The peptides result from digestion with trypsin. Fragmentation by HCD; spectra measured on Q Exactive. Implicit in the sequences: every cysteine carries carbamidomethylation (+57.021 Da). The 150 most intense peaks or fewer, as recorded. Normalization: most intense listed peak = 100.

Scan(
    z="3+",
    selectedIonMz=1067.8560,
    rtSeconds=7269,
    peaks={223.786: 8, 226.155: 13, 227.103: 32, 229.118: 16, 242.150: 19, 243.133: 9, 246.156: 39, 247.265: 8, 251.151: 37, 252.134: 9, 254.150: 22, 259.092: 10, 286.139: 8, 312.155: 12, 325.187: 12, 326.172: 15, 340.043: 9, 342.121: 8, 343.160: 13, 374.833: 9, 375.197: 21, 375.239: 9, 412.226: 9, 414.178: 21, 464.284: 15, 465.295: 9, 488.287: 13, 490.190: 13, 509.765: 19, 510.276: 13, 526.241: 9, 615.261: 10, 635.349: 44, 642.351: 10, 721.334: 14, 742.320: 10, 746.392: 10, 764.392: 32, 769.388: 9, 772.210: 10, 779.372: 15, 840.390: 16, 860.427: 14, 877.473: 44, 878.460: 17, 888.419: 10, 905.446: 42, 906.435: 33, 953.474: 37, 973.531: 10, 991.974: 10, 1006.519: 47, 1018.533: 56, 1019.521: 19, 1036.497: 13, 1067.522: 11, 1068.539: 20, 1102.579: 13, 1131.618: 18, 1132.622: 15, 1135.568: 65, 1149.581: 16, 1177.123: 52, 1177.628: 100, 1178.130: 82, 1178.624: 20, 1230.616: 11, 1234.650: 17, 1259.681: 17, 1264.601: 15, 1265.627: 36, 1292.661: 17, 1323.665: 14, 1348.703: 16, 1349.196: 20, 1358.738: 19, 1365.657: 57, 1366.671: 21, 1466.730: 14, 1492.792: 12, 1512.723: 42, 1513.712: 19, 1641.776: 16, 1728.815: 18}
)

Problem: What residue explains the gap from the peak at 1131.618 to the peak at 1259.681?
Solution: Delta = 128.063; match: glutamine (Q) (residue mass 128.059).

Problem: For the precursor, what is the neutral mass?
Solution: A neutral mass of 3200.546 Da follows from (m/z − 1.00728) × 3.

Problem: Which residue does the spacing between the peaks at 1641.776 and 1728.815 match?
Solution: The two peaks differ by 87.039; this matches serine (S), residue mass 87.032.

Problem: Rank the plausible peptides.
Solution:
#1 LHPDLQSNLLQVDSEFTEEEIEFLEAR - 99%

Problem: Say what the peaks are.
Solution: 1135.568 y9; 1365.657 y11; 1018.533 b9; 1006.519 y8; 877.473 y7; 635.349 y5; 1512.723 y12; 905.446 b8; 246.156 y2; 251.151 b2; 764.392 y6; 375.197 y3; 1366.671 y11 iso1; 509.765 b9²⁺; 1358.738 b12; 242.150 LQ internal; 1728.815 y14; 1131.618 b10; 1259.681 b11; 229.118 DL internal; 1641.776 y13; 1132.622 b10 iso1; 1264.601 y10; 326.172 PDL internal; 343.160 QVD internal; 488.287 y4; 888.419 b8-NH3; 746.392 y6-H2O; 259.092 EE internal; 243.133 EI internal